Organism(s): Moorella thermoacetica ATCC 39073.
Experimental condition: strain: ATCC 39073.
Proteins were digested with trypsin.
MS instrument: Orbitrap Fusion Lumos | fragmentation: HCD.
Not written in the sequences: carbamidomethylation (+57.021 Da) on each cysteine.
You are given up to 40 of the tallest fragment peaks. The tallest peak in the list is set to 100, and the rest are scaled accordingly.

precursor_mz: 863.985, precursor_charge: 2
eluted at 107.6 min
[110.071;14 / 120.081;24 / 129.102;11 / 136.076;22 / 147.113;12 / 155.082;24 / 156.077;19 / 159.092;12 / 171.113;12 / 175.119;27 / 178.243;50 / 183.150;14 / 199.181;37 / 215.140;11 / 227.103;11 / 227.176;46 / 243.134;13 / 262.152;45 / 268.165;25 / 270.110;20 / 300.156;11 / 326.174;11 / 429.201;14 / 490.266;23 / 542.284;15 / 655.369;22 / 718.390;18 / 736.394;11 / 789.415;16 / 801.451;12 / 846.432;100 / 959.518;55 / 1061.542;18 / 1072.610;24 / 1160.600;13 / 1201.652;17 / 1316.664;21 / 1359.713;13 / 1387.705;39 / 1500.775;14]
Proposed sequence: LLIADELIGAIDLDSR (0.99)
Molecular formula: C76H131N19O26
Explained intensity: 60%
Backbone bonds with an ion: 11 of 15
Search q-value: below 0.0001
Precursor neutral mass: 1725.955 Da
Residues the ladder does not order: A10-D12, L13-D14
Fragment assignments:
  175.12 y(1)+
  262.15 y(2)+
  490.27 y(4)+
  789.42 y(7)+
  846.43 y(8)+
  959.52 y(9)+
  1072.61 y(10)+
  1201.65 y(11)+
  1316.66 y(12)+
  1387.71 y(13)+
  1500.78 y(14)+
  227.18 b(2)+
  655.37 b(6)+
  199.18 a(2)+
  171.11 IG internal
  215.14 EL-CO internal
  243.13 EL internal
  300.16 IAD internal
  429.20 IADE internal